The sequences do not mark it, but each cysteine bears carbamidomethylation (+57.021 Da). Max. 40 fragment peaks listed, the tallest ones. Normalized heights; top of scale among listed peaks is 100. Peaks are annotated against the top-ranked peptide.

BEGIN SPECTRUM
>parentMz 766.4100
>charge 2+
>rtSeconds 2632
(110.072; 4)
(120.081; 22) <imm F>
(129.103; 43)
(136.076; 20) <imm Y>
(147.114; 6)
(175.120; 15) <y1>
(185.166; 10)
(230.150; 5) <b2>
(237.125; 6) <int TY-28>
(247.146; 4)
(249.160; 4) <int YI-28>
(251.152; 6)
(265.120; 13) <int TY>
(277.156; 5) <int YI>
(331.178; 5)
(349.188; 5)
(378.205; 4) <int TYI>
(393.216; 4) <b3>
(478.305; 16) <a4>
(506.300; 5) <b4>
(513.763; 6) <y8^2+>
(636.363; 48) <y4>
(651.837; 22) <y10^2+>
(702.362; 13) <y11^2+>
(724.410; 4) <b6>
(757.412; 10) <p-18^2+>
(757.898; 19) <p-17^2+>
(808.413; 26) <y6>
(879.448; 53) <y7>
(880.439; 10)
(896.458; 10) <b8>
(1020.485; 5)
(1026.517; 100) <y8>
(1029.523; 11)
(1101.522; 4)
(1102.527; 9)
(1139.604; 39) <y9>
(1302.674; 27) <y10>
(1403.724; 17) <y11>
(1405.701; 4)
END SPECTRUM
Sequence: KTYIFAGDKFWR (99%)
Modifications: none | Calculated monoisotopic mass: 1530.7983 Da | Mass error: +4.6 ppm | Explained intensity: 80% | Bonds covered: 8 of 11 | Taxon: Homo sapiens | Precursor neutral mass: 1530.805 Da | Order not fixed by the main ion series: G7-D8, K9-W11

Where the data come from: Sample: Homo sapiens. Proteins were digested with trypsin. The data were collected using HCD fragmentation.